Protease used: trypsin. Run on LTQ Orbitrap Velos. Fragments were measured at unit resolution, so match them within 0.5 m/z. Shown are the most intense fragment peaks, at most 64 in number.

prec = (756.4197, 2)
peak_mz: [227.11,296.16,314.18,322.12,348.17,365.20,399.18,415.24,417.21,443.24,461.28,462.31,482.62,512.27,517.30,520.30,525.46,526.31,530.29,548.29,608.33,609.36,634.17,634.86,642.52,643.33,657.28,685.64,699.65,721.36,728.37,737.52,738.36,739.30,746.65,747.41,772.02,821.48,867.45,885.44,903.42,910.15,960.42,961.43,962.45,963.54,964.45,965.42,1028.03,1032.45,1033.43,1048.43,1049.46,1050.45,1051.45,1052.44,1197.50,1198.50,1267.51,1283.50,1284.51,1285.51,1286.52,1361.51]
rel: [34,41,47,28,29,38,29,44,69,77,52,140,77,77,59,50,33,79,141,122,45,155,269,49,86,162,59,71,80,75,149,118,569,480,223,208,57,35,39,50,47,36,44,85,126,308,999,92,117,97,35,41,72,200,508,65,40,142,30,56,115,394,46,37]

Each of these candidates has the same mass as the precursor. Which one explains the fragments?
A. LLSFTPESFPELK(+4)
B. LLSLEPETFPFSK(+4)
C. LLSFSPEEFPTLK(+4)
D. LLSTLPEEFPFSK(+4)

C; LLSFSPEEFPTLK(+4). Matched ions (b and y): 10 for A, 8 for B, 20 for C and 9 for D.

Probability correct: 99%
Marked peaks:
* 365.20 = y3 +TLK(+4)
* 462.31 = y4 +P
* 609.36 = y5 +F
* 738.36 = y6 +E
* 867.45 = y7 +E
* 964.45 = y8 +P
* 482.62 = y8²⁺
* 1051.45 = y9 +S
* 526.31 = y9²⁺
* 1198.50 = y10 +F
* 1285.51 = y11 +S
* 643.33 = y11²⁺
* 227.11 = b2 +LL
* 314.18 = b3 +S
* 461.28 = b4 +F
* 548.29 = b5 +S
* 903.42 = b8 +PEE
* 1050.45 = b9 +F
* 1361.51 = b12 +PTL
* 348.17 = y3-NH3
* 721.36 = y6-NH3
* 1267.51 = y11-H2O
* 634.17 = y11-H2O²⁺
* 296.16 = b3-H2O
* 443.24 = b4-H2O
* 530.29 = b5-H2O
* 885.44 = b8-H2O
* 1032.45 = b9-H2O
* 520.30 = a5
* 965.42 = y8+i
* 1052.44 = y9+i
* 1286.52 = y11+i